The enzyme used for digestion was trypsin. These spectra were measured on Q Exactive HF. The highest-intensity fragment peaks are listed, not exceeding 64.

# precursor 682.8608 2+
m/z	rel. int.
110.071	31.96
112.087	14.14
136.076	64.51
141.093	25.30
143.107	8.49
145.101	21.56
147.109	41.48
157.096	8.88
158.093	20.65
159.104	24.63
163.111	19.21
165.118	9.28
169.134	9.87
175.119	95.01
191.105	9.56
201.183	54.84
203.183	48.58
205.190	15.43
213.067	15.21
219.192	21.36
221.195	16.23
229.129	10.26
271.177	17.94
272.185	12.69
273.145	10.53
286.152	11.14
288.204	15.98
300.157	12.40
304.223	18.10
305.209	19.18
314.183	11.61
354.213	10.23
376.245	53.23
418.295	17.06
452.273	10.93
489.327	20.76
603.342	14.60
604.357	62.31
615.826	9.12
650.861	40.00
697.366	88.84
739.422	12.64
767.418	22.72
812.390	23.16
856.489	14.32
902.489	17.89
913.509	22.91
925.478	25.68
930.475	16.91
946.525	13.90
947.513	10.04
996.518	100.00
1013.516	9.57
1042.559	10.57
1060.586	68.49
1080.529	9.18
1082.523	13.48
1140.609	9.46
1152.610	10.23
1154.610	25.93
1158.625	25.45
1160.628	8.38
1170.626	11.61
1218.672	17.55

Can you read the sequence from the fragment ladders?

The precursor m/z of 682.8608 at charge 2+ translates to a neutral mass of 1363.707 Da.

b series read N-terminus first; origin at a proton (1.007):
b1 376.245: +375.238 = A with the terminal +304.21
b2 489.327: +113.082 = L/I
b3 604.357: +115.030 = D
b4 767.418: +163.061 = Y
b5 930.475: +163.057 = Y
Going from the last b ion to the whole peptide (MH+ minus water): 416.23 = residues left unassigned

From these steps alone: (+304.21)-ALDYY<416.23>. L = Leu or Ile.

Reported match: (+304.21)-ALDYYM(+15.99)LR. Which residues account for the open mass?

M(+15.99)LR weighs 416.221, for the gap of 416.23.
Total: 1363.711 Da calculated, 1363.707 Da from the precursor.

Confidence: almost certain
Explained peaks: 112.087 (R-NH3 immonium) | 136.076 (Y immonium) | 158.093 (y1-NH3+) | 175.119 (y1+) | 271.177 (y2-NH3+) | 288.204 (y2+) | 305.209 (tag ion) | 376.245 (b1+) | 489.327 (b2+) | 604.357 (b3+) | 650.861 (parent-CH4SO++) | 697.366 (y5-CH4SO+) | 739.422 (a4+) | 767.418 (b4+) | 812.390 (y6-CH4SO+) | 902.489 (a5+) | 930.475 (b5+) | 1013.516 (b6-CH4SO+)